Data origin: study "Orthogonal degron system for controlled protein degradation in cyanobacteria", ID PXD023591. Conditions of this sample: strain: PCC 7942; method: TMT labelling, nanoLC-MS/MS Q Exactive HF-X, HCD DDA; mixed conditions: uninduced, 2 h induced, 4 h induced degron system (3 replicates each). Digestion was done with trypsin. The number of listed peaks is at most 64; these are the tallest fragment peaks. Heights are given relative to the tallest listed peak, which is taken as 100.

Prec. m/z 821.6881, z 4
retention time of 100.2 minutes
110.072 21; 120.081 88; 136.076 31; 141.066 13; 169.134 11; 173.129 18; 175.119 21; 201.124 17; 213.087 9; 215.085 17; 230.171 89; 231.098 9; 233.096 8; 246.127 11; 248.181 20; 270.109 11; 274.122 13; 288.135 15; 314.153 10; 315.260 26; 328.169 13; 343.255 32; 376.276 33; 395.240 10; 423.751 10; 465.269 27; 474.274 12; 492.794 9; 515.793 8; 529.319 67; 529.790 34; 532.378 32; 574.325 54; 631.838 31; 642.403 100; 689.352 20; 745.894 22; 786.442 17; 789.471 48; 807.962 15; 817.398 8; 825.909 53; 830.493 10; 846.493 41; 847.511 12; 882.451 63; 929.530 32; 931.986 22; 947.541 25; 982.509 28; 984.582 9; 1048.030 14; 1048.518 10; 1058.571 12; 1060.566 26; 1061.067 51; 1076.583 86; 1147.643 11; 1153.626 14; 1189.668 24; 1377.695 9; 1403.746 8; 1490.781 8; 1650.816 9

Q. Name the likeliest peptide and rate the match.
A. [+229.1629]-LADLFGTELMTVIC[+57.0215]LDDYHSLDRK[+229.1629] (prob. 0.99)

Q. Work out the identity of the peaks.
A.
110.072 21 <imm(H)>; 120.081 88 <imm(F)>; 136.076 31 <imm(Y)>; 141.066 13 <?>; 169.134 11 <?>; 173.129 18 <int TV-CO>; 175.119 21 <?>; 201.124 17 <int TV>; 213.087 9 <int TE-H2O>; 215.085 17 <int MT-H2O>; 230.171 89 <whole tag>; 231.098 9 <int TE>; 233.096 8 <int MT>; 246.127 11 <int IC[+57.0215]-CO>; 248.181 20 <?>; 270.109 11 <?>; 274.122 13 <int IC[+57.0215]>; 288.135 15 <?>; 314.153 10 <?>; 315.260 26 <a1>; 328.169 13 <?>; 343.255 32 <b1>; 376.276 33 <y1>; 395.240 10 <?>; 423.751 10 <?>; 465.269 27 <?>; 474.274 12 <?>; 492.794 9 <y6(2+)>; 515.793 8 <?>; 529.319 67 <b3>; 529.790 34 <?>; 532.378 32 <y2>; 574.325 54 <y7(2+)>; 631.838 31 <y8(2+)>; 642.403 100 <b4>; 689.352 20 <y9(2+)>; 745.894 22 <y10(2+)>; 786.442 17 <?>; 789.471 48 <b5>; 807.962 15 <?>; 817.398 8 <y11-NH3(2+)>; 825.909 53 <y11(2+)>; 830.493 10 <y5-NH3>; 846.493 41 <b6>; 847.511 12 <?>; 882.451 63 <y12(2+)>; 929.530 32 <b7-H2O>; 931.986 22 <y13(2+)>; 947.541 25 <b7>; 982.509 28 <y14(2+)>; 984.582 9 <y6>; 1048.030 14 <y15(2+)>; 1048.518 10 <?>; 1058.571 12 <b8-H2O>; 1060.566 26 <?>; 1061.067 51 <?>; 1076.583 86 <b8>; 1147.643 11 <y7>; 1153.626 14 <?>; 1189.668 24 <b9>; 1377.695 9 <y9>; 1403.746 8 <b11-H2O>; 1490.781 8 <y10>; 1650.816 9 <y11>

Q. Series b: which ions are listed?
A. b1, b3, b4, b5, b6, b7, b8 and b9.

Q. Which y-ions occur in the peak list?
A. y1, y2, y6, y7, y8, y9, y10, y11, y12, y13, y14 and y15.

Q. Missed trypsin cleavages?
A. The peptide has 1, after R23.